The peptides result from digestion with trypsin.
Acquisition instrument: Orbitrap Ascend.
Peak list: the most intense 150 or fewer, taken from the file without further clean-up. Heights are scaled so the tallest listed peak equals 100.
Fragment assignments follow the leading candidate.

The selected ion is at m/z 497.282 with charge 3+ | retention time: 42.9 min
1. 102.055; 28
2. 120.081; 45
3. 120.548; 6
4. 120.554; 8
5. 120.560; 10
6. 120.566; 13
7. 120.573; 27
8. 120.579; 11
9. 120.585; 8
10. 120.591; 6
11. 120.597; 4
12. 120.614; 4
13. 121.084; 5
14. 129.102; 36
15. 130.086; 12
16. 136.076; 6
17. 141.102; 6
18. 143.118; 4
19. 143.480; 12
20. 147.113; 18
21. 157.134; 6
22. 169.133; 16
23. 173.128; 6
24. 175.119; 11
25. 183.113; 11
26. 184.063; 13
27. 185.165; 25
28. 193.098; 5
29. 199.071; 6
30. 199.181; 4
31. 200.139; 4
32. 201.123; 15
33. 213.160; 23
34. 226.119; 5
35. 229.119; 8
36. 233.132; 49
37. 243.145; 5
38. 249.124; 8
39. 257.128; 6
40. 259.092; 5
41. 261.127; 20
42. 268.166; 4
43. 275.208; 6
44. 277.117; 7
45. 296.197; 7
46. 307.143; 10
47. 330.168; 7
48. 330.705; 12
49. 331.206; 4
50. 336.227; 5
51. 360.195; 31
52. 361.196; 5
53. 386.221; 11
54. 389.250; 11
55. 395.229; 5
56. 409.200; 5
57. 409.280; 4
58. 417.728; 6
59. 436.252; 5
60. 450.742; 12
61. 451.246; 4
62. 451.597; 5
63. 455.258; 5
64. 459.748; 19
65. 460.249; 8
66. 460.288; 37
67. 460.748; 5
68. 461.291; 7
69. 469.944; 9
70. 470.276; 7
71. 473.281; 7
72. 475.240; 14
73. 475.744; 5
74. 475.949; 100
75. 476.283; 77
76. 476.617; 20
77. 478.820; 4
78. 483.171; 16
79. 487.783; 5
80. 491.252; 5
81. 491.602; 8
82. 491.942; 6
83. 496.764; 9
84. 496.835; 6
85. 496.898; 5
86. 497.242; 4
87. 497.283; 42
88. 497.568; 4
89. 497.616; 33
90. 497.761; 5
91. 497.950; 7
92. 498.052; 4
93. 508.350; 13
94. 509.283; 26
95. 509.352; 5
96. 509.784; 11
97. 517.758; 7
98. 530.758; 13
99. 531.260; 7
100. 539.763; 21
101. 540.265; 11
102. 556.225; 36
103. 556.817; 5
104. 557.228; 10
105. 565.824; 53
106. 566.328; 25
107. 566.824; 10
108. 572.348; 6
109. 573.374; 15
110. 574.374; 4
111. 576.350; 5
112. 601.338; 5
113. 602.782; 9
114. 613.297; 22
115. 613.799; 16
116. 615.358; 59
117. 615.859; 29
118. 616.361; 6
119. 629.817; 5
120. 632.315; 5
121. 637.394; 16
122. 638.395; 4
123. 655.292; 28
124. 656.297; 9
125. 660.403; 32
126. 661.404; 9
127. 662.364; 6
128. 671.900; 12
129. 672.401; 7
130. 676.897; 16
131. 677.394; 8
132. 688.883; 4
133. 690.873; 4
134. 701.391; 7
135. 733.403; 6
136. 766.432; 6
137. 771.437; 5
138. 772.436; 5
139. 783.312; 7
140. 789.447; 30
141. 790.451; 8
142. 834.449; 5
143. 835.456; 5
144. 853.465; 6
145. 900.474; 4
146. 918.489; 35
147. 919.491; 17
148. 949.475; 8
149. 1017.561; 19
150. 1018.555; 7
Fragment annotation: [(102.055, "imm E"), (129.102, "y1-H2O"), (130.086, "y1-NH3"), (147.113, "y1"), (233.132, "a2"), (261.127, "b2"), (275.208, "y2"), (296.197, "b3-CH4SO"), (330.168, "int(ESL)"), (330.705, "y6++"), (331.206, "y6++ isotope"), (360.195, "b3"), (361.196, "b3 isotope"), (386.221, "y7-H2O++"), (389.250, "y3"), (395.229, "y7++"), (409.280, "b4-CH4SO"), (450.742, "y8-H2O++"), (451.246, "y8-H2O++ isotope"), (459.748, "y8++"), (460.249, "y8++ isotope"), (460.288, "y4"), (460.748, "y8++ 2nd isotope"), (461.291, "y4 isotope"), (473.281, "b4"), (475.949, "prec-CH4SO+++"), (476.283, "prec-CH4SO+++ isotope"), (476.617, "prec-CH4SO+++ 2nd isotope"), (491.602, "prec-NH3+++"), (497.283, "prec+++"), (497.616, "prec+++ isotope"), (497.950, "prec+++ 2nd isotope"), (508.350, "b5-CH4SO"), (509.283, "y9++"), (509.352, "b5-CH4SO isotope"), (509.784, "y9++ isotope"), (556.817, "y10-H2O++"), (565.824, "y10++"), (566.328, "y10++ isotope"), (566.824, "y10++ 2nd isotope"), (572.348, "b5"), (573.374, "y5"), (574.374, "y5 isotope"), (615.358, "y11++"), (615.859, "y11++ isotope"), (616.361, "y11++ 2nd isotope"), (637.394, "b6-CH4SO"), (638.395, "b6-CH4SO isotope"), (660.403, "y6"), (661.404, "y6 isotope"), (671.900, "y12++"), (672.401, "y12++ isotope"), (701.391, "b6"), (766.432, "b7-CH4SO"), (771.437, "y7-H2O"), (789.447, "y7"), (790.451, "y7 isotope"), (853.465, "b8-CH4SO"), (900.474, "y8-H2O"), (918.489, "y8"), (919.491, "y8 isotope"), (1017.561, "y9"), (1018.555, "y9 isotope")]
Putative IDs:
1. M(+15.99)LVLVEESLANKK (0.99)
Modified residues: oxidation on M1
Monoisotopic mass: 1488.8222 Da
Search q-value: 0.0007
Residues the ladder does not order: none